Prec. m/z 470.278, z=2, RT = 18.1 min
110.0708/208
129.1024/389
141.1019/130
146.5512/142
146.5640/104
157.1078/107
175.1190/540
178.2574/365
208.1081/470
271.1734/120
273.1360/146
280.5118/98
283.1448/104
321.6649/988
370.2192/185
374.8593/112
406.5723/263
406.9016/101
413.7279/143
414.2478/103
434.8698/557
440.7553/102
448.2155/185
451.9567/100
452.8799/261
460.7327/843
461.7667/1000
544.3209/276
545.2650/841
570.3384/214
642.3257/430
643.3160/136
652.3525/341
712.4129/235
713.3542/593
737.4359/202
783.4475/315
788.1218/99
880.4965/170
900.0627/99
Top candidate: RAAAPGQLR - confident, 99%
Elemental formula: C39H70N16O11
Cleavages seen: 5 of 8
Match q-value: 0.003
Taxon: Homo sapiens
Ions assigned: y1-18 (157.1078), y1 (175.1190), y2-17 (271.1734), b4 (370.2192), parent-17^2 (461.7667), y5 (570.3384), b7 (652.3525), y7 (712.4129), y8 (783.4475)

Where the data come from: Material from Homo sapiens was analysed. Recorded for this sample: clinical group: acute myeloid leukemia; extract: HLA-bound peptides (immunoprecipitation). Undigested sample; no protease applied. Fragmented by HCD.